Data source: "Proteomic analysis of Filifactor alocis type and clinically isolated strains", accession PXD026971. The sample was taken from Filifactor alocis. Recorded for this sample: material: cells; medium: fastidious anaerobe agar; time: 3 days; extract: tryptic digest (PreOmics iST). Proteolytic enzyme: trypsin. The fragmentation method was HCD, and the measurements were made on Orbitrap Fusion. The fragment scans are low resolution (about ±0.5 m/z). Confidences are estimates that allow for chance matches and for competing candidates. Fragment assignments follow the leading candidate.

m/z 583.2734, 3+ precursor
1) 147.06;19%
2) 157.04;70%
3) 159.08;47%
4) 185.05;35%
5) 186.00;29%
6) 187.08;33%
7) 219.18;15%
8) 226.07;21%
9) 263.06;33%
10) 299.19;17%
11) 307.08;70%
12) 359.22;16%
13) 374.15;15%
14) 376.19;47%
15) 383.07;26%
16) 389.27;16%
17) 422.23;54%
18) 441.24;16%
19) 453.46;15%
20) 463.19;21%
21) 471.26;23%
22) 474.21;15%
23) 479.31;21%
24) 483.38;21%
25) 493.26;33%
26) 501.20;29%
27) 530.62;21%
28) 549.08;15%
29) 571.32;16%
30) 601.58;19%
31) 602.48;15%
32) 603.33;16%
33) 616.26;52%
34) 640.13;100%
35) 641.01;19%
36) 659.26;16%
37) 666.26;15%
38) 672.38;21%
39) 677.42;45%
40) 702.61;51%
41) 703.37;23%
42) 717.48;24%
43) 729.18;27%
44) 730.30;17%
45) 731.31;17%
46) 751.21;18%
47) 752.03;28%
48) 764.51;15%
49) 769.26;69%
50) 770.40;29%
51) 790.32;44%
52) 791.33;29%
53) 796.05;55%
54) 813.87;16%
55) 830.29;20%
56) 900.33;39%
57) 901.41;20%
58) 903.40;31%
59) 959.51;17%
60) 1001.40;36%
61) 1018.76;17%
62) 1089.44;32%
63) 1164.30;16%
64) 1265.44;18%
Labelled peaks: 147.06 is y1 +K; 307.08 is y2 +C(+57.02); 422.23 is y3 +D; 493.26 is y4 +A; 640.13 is y5 +F; 769.26 is y6 +E; 900.33 is y7 +M; 1001.40 is y8 +T; 501.20 is y8++; 1164.30 is y9 +Y; 1265.44 is y10 +T; 185.05 is b2 +AL; 483.38 is b5 +ANI; 374.15 is b7++ +TY; 751.21 is y6-H2O; 157.04 is a2; 641.01 is y5 isotope; 770.40 is y6 isotope; 901.41 is y7 isotope
Hits:
1. ALANITYTMEFADC(+57.02)K (confidence 0.99)
Mods: carbamidomethylation on C14
Precursor mass error: +1.5 ppm
Matched intensity: 39%
Bonds covered: 11 of 14
Protein: 3-hydroxybutyryl-CoA dehydrogenase (HMPREF0389_00746, D6GPX3)
Residues: 64-78
Species: Filifactor alocis
Neutral mass: 1746.798 Da
Order not shown by the fragments: A1-L2, A3-I5